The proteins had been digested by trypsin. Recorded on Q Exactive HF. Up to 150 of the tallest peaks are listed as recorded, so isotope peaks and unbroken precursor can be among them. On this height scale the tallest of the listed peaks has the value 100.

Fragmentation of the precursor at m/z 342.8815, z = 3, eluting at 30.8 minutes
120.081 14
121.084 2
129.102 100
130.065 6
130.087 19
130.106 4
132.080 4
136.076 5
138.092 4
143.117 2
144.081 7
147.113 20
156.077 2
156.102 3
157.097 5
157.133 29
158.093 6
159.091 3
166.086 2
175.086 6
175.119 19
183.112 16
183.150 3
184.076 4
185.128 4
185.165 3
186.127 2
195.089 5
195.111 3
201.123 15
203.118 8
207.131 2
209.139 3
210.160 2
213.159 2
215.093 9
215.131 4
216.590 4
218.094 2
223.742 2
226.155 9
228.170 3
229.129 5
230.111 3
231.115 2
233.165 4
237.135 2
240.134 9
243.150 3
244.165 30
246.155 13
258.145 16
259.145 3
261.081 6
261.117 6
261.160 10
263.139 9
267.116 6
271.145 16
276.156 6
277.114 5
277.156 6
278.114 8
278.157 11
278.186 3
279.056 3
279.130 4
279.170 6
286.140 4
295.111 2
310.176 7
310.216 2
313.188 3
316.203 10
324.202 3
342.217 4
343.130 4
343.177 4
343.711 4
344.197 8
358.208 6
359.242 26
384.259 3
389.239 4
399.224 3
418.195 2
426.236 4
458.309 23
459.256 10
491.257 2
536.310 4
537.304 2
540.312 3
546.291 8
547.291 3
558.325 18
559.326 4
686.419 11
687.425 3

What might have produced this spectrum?
ALGVKVTNPK 99%

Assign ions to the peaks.
129.102 = y1-H2O | 244.165 = y2 | 157.133 = a2 | 147.113 = y1 | 130.087 = y1-NH3 | 558.325 = y5 | 686.419 = y6 | 459.256 = y4 | 226.155 = b5-H2O 2+ | 358.208 = y3 | 185.128 = b2 | 559.326 = y5 isotope | 130.106 = y1-H2O isotope | 687.425 = y6 isotope | 384.259 = internal GVKV | 540.312 = y5-H2O

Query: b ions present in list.
b2.

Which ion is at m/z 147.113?
The ion observed at m/z 147.113 is y1. It represents the last residue (K), charge 1+.

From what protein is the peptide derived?
60S ribosomal eL32 domain-containing protein (An15g06740, A0AAJ6VSR2, Aspergillus niger), residues 163 to 172; number of other genes with the same peptide: 3.